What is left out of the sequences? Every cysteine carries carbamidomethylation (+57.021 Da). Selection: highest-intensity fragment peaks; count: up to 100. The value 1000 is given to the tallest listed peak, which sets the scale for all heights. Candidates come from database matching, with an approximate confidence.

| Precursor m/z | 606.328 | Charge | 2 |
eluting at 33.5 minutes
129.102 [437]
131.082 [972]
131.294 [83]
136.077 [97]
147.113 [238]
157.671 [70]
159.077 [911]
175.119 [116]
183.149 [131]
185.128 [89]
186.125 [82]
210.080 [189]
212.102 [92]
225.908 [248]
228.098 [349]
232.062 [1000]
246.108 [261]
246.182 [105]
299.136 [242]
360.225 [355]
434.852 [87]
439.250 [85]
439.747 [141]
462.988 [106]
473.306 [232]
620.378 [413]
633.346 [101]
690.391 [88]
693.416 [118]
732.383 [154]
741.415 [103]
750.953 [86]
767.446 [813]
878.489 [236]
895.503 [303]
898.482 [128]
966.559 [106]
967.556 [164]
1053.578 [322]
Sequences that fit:
1. SASAQFFINVK - 0.99
Mods: none; Chemical formula: C56H86N14O16; Share of listed intensity explained: 64%; Cleavages seen: 9 of 10; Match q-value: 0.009; Order not fixed by the main ion series: S1-A2
Peak labels: [(129.102, "y1-H2O+"), (131.082, "a2+"), (147.113, "y1+"), (159.077, "b2+"), (228.098, "b3-H2O+"), (246.108, "b3+"), (246.182, "y2+"), (299.136, "b4-H2O+"), (360.225, "y3+"), (439.747, "y7-NH3++"), (473.306, "y4+"), (620.378, "y5+"), (767.446, "y6+"), (878.489, "y7-NH3+"), (895.503, "y7+"), (1053.578, "y9+")]

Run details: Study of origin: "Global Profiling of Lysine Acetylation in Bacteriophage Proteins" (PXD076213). The sample was digested using trypsin. The spectra come from Q Exactive HF, and fragmentation was by HCD.